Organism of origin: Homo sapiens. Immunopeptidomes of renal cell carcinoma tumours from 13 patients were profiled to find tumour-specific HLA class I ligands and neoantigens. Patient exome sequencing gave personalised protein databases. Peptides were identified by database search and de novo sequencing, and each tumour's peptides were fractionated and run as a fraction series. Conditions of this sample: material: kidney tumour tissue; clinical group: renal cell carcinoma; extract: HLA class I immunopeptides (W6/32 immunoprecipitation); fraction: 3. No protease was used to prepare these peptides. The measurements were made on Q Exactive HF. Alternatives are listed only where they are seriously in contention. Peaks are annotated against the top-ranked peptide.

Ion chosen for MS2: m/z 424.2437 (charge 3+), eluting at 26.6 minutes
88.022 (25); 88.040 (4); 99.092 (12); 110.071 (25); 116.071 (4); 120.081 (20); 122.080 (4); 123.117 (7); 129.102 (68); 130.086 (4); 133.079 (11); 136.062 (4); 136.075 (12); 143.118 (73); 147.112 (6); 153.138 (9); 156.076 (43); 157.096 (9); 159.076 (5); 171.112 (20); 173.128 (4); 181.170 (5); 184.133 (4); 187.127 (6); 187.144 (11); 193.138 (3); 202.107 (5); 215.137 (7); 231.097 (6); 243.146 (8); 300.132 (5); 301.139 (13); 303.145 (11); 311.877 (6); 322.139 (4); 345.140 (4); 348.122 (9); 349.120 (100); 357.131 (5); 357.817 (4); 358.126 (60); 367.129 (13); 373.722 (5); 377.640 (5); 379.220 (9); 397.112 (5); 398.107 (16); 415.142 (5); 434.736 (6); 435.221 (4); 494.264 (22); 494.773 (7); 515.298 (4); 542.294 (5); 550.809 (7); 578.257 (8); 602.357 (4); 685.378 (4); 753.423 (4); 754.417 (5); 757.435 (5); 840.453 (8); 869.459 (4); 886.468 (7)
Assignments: 110.07 is imm(H) | 120.08 is imm(F) | 143.12 is a(2) | 156.08 is y(1) | 171.11 is b(2) | 303.15 is y(2) | 345.14 is int. TEN | 379.22 is y(6)++ | 434.74 is y(7)-H2O++ | 494.26 is y(8)++ | 515.30 is y(4) | 542.29 is y(9)-NH3++ | 550.81 is y(9)++ | 757.44 is y(6) | 869.46 is y(7)-NH3 | 886.47 is y(7)
Candidates, best first:
1. AVLTENKVLFH | 0.99
Modifications: none
Molecular formula: C59H95N15O16
Explained intensity: 33%
Backbone bonds with an ion: 7 of 10
From protein: Myotubularin-related protein 13 (SBF2, Q86WG5)
Location: 217-227
Taxon: Homo sapiens
Observed mass: 1269.709 Da